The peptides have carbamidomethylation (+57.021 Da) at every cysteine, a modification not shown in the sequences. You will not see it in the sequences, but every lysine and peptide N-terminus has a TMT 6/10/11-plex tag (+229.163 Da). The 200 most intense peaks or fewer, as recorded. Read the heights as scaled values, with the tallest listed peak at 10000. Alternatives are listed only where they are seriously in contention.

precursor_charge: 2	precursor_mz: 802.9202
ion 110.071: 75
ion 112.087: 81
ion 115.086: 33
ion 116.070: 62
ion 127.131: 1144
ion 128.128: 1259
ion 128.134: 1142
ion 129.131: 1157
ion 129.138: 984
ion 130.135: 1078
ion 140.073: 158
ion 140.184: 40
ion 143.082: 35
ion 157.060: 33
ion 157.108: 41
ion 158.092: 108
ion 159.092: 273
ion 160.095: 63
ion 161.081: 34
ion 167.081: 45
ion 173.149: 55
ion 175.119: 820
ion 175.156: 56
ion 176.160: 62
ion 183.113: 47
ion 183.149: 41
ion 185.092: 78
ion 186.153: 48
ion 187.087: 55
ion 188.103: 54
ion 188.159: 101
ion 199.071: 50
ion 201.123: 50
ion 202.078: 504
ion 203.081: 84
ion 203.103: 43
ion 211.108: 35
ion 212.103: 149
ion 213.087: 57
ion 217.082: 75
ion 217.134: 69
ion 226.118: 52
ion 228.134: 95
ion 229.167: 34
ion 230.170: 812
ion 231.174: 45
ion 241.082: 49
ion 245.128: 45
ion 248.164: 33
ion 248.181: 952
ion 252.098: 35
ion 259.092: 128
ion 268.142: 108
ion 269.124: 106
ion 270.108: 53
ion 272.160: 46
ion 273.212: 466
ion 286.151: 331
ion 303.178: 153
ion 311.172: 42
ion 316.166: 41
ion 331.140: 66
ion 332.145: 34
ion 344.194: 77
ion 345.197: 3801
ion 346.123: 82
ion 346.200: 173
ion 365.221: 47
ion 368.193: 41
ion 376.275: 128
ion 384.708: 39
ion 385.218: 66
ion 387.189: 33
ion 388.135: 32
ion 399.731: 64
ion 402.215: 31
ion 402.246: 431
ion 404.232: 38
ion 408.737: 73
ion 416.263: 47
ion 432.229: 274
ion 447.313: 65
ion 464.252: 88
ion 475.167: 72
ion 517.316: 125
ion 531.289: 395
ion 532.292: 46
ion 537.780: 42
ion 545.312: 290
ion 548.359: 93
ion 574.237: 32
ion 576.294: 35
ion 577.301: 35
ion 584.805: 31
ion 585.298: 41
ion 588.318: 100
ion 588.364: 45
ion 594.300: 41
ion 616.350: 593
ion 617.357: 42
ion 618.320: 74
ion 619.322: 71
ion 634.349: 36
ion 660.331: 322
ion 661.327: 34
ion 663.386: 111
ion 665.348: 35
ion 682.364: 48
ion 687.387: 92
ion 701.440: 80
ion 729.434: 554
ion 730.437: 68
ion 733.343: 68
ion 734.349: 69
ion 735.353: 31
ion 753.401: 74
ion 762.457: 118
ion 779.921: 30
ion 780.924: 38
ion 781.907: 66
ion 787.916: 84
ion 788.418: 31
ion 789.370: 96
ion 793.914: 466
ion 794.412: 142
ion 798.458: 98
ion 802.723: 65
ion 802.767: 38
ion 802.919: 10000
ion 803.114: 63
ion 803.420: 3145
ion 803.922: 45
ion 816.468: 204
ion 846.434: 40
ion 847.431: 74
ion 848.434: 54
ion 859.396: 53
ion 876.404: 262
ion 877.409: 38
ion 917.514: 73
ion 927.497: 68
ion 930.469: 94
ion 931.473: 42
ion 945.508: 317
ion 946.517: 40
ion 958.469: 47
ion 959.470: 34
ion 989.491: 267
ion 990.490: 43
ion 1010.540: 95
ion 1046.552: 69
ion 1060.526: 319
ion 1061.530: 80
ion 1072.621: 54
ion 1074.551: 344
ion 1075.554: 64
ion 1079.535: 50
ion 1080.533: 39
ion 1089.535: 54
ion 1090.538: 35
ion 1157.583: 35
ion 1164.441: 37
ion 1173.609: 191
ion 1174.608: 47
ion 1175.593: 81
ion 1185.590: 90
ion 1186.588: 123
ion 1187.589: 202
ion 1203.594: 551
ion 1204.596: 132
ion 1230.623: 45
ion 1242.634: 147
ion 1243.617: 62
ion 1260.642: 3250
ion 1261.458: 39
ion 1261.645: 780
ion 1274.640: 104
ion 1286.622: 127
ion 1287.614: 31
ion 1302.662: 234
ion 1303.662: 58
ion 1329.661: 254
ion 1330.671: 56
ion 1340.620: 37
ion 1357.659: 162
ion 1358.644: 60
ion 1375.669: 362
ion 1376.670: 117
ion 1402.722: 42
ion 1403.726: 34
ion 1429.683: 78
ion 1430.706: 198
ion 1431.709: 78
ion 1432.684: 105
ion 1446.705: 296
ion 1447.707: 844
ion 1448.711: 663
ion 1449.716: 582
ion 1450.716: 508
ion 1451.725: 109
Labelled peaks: [(175.119, "y1"), (303.178, "y2"), (402.246, "y3"), (531.289, "y4"), (660.331, "y5"), (789.370, "y6"), (876.404, "y7"), (989.491, "y8"), (1060.526, "y9"), (1173.609, "y10"), (1260.642, "y11"), (345.197, "b1"), (432.229, "b2"), (545.312, "b3"), (616.350, "b4"), (729.434, "b5"), (816.468, "b6"), (945.508, "b7"), (1074.551, "b8"), (1203.594, "b9"), (1302.662, "b10"), (157.108, "y1-H2O"), (158.092, "y1-NH3"), (286.151, "y2-NH3"), (385.218, "y3-NH3"), (1242.634, "y11-H2O"), (1243.617, "y11-NH3"), (798.458, "b6-H2O"), (927.497, "b7-H2O"), (1185.590, "b9-H2O"), (404.232, "a2"), (517.316, "a3"), (701.440, "a5"), (917.514, "a7"), (1046.552, "a8"), (1175.593, "a9"), (793.914, "precursor-H2O^2+"), (802.919, "precursor^2+"), (183.113, "internal-SL-H2O"), (199.071, "internal-SE-H2O"), (201.123, "internal-SL"), (217.082, "internal-SE"), (228.134, "internal-VQ"), (241.082, "internal-EE-H2O"), (259.092, "internal-EE"), (272.160, "internal-SLA"), (346.123, "internal-SEE"), (388.135, "internal-EEE"), (475.167, "internal-SEEE"), (112.087, "imm(R-NH3)"), (230.170, "intact tag"), (127.131, "reporter ion"), (128.128, "reporter ion"), (128.134, "reporter ion"), (129.131, "reporter ion"), (129.138, "reporter ion"), (130.135, "reporter ion"), (231.174, "intact tag isotope"), (346.200, "b1 isotope"), (532.292, "y4 isotope"), (617.357, "b4 isotope"), (730.437, "b5 isotope"), (794.412, "precursor-H2O^2+ isotope"), (803.420, "precursor^2+ isotope"), (803.922, "precursor^2+ 2nd isotope"), (877.409, "y7 isotope"), (946.517, "b7 isotope"), (990.490, "y8 isotope"), (1061.530, "y9 isotope"), (1075.554, "b8 isotope"), (1174.608, "y10 isotope"), (1186.588, "b9-H2O isotope"), (1204.596, "b9 isotope"), (1261.645, "y11 isotope"), (1303.662, "b10 isotope")]
Sequence: N[Deamidated]SLALSEEEVQR
Probability: 50%
Runners-up: N[Deamidated]SIALSEEEVQR, probability 50%
Mass alone cannot separate the I and L versions.

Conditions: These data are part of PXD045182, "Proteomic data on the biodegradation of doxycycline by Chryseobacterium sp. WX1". The sample derives from Chryseobacterium sp. P567. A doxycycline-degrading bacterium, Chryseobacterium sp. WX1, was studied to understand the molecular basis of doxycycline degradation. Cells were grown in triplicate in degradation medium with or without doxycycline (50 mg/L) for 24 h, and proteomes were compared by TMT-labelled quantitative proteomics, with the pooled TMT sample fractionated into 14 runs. Sample details: strain: WX1; material: cells; time: 24 h; medium: doxycycline degradation medium. Protease used: trypsin. The mass spectrometer used was Orbitrap Exploris 480, with HCD as the fragmentation method.